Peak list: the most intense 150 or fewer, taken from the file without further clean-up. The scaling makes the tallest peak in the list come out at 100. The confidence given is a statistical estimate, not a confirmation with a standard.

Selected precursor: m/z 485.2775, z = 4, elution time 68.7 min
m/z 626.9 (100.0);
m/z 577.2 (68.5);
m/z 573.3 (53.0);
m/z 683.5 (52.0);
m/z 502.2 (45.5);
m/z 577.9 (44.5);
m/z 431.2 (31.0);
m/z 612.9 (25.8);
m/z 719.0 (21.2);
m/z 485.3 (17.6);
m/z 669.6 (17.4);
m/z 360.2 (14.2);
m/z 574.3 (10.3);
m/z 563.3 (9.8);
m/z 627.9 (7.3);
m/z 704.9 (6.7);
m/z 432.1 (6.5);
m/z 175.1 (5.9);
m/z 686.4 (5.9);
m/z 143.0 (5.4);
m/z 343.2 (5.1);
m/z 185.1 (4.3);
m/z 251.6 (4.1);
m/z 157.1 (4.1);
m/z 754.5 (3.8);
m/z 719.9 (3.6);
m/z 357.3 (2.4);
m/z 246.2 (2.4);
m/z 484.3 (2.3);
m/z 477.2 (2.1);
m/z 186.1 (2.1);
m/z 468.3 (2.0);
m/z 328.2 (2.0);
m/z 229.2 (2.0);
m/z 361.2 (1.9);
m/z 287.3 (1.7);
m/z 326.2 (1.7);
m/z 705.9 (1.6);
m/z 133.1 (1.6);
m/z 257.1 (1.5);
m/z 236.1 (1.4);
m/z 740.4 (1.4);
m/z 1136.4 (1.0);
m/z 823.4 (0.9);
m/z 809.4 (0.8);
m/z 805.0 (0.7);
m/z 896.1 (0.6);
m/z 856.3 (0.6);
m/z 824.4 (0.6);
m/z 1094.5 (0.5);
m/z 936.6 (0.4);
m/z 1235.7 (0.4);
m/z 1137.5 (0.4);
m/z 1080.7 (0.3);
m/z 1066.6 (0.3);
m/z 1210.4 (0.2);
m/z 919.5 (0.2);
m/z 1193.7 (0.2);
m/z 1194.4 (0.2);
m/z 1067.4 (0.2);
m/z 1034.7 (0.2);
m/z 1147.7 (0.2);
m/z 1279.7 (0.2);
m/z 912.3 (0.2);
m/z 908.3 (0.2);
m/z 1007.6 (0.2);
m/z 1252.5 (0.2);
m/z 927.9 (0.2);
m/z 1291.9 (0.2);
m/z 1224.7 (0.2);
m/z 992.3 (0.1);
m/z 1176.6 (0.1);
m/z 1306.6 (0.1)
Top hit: RAELEAK(+42.01)LAEVLAAANAR (0.75) / (+42.01)-RAELEAKLAEVLAAANAR (0.05)
The doubt is over which residue is modified.
Observed mass: 1937.081 Da
Annotated peaks (first sequence): b11 2+ (626.9), b10 2+ (577.2), y6 (573.3), b12 2+ (683.5), y5 (502.2), y4 (431.2), b13 2+ (719.0), y3 (360.2), y6 13C (574.3), y4 13C (432.1), y1 (175.1), y7 (686.4), y3-NH3 (343.2), y5 2+ (251.6), y1-H2O (157.1), b14 2+ (754.5), b3 (357.3), y2 (246.2), b8 2+ (477.2), y3 13C (361.2)

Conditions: Protein cleavage by trypsin. Mass spectrometer Orbitrap Fusion, fragmentation HCD. MS2 resolution: low (0.5 m/z tolerance).